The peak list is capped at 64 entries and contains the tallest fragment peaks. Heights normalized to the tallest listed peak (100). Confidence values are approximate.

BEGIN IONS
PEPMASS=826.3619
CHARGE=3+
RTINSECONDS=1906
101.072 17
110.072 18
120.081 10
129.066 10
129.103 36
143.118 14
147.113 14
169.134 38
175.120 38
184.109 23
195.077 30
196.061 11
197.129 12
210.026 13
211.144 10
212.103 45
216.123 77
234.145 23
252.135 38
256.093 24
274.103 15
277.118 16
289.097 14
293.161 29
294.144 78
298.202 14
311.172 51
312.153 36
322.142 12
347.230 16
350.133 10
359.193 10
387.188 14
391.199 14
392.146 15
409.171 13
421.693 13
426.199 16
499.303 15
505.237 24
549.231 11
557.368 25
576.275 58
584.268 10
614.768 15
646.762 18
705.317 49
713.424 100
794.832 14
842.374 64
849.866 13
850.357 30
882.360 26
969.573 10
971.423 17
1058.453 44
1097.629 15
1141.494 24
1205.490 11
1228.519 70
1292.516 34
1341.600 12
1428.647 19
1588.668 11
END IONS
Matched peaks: 175.12 y1 +R; 391.20 y3 +SE; 505.24 y4 +N; 576.28 y5 +A; 705.32 y6 +E; 842.37 y7 +H; 421.69 y7++; 971.42 y8 +E; 1058.45 y9 +S; 1205.49 y10 +M[Oxidation]; 1292.52 y11 +S; 646.76 y11++; 212.10 b2 +NP; 311.17 b3 +V; 426.20 b4 +D; 584.27 b6 +TG; 1141.49 y10-CH4SO; 1228.52 y11-CH4SO; 614.77 y11-CH4SO++; 1341.60 y12-CH4SO; 1428.65 y13-CH4SO; 1588.67 y14-CH4SO; 882.36 y15-NH3++; 195.08 b2-NH3; 293.16 b3-H2O; 294.14 b3-NH3; 409.17 b4-NH3; 184.11 a2; 169.13 internal PV-CO; 197.13 internal PV; 256.09 internal DTG-H2O; 274.10 internal DTG; 289.10 internal QC[Carbamidomethyl]; 312.15 internal PVD; 387.19 internal DTGI; 101.07 Imm-Q; 110.07 Imm-H
Sequence: NPVDTGIQC[Carbamidomethyl]SISM[Oxidation]SEHEANSER - 0.99
Modified residues: carbamidomethylation on C9 and oxidation on M13; Molecular formula: C97H157N31O41S2; Monoisotopic mass: 2476.0595 Da; Precursor mass error: +1.8 ppm; Cleavages seen: 14 of 21; From protein: Dynein axonemal intermediate chain 2 (DNAI2, Q9GZS0); Measured neutral mass: 2476.064 Da

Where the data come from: The sample is from Homo sapiens. Sample details: material: ejaculated spermatozoa. Enzymatic digestion was performed using trypsin. Fragmentation method: HCD.